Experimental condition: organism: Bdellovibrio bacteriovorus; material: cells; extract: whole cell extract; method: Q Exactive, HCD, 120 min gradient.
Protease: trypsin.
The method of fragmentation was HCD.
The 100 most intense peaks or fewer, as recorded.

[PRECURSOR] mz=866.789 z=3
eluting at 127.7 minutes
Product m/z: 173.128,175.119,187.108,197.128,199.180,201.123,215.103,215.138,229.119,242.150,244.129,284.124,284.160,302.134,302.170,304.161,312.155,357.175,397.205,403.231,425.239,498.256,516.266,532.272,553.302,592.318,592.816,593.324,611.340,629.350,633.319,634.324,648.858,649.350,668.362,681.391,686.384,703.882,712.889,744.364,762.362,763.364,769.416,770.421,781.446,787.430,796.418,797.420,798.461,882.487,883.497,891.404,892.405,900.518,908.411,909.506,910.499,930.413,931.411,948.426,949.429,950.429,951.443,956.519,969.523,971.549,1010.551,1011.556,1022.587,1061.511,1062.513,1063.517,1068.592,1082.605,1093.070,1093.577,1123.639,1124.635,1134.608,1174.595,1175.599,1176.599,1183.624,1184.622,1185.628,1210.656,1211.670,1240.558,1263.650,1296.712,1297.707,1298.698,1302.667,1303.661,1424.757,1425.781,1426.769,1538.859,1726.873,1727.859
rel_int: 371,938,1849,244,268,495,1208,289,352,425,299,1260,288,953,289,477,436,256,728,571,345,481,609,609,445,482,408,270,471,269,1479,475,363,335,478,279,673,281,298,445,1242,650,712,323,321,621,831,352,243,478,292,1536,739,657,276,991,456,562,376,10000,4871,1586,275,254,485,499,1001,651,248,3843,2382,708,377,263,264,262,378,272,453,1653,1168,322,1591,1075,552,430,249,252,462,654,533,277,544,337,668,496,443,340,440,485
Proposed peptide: DVSLTLDKPVDLQLIGEETEVER
Posterior probability: 99%
Molecular formula: C112H188N28O42
Explained intensity: 76%
Bond coverage: 19 of 22
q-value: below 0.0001
Precursor neutral mass: 2597.345 Da
Stretches of unproven order: D1-V2, L4-T5, D7-K8
Fragment ions: {"175.12": "y1+", "304.16": "y2+", "403.23": "y3+", "532.27": "y4+", "633.32": "y5+", "762.36": "y6+", "891.40": "y7+", "948.43": "y8+", "1061.51": "y9+", "1174.60": "y10+", "1302.67": "y11+", "1726.87": "y15+", "215.10": "b2+", "302.13": "b3+", "516.27": "b5+", "629.35": "b6+", "969.52": "b9+", "1068.59": "b10+", "1183.62": "b11+", "592.32": "b11++", "1296.71": "b12+", "648.86": "b12++", "1424.76": "b13+", "712.89": "b13++", "930.41": "y8-H2O+", "284.12": "b3-H2O+", "397.21": "b4-H2O+", "498.26": "b5-H2O+", "611.34": "b6-H2O+", "703.88": "b13-H2O++", "187.11": "a2+", "173.13": "internal SL-CO", "197.13": "internal PV", "201.12": "internal SL", "215.14": "internal LT", "229.12": "internal LD", "242.15": "internal LQ", "244.13": "internal DK", "284.16": "internal SLT-H2O", "302.17": "internal SLT", "312.16": "internal PVD", "357.18": "internal DLQ", "425.24": "internal PVDL", "592.82": "b11++ M+1", "634.32": "y5+ M+1", "763.36": "y6+ M+1", "892.41": "y7+ M+1", "931.41": "y8-H2O+ M+1", "949.43": "y8+ M+1", "950.43": "y8+ M+2", "1062.51": "y9+ M+1", "1063.52": "y9+ M+2", "1175.60": "y10+ M+1", "1176.60": "y10+ M+2", "1184.62": "b11+ M+1", "1185.63": "b11+ M+2", "1297.71": "b12+ M+1", "1303.66": "y11+ M+1"}